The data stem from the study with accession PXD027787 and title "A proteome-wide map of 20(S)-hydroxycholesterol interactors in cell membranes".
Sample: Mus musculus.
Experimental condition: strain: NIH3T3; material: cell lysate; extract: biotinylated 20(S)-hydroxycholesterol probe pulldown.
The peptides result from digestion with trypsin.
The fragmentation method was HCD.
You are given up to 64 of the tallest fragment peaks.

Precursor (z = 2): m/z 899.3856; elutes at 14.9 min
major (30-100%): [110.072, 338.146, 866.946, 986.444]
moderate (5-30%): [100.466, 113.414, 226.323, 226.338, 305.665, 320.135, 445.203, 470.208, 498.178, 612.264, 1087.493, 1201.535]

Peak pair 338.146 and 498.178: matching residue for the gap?
The difference is 160.032, which corresponds to cysteine (C) with carbamidomethylation, residue mass 160.031.

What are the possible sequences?
AEHC(cam)VNTPGSFQC(cam)YK
P(correct): 99%
Competing matches: none

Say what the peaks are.
- 110.072: immonium H
- 320.135: b3-H2O
- 338.146: b3
- 445.203: y7^2
- 470.208: y3
- 498.178: b4
- 986.444: y8
- 1087.493: y9
- 1201.535: y10

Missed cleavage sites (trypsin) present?
No, none.

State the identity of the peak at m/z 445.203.
The peak at m/z 445.203 comes from y7^2, that is, the last 7 residues (GSFQCYK), charge 2+.

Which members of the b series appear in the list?
b3 and b4.

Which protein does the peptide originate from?
Fibulin-2 (Fbln2, P37889), residues 770 to 784.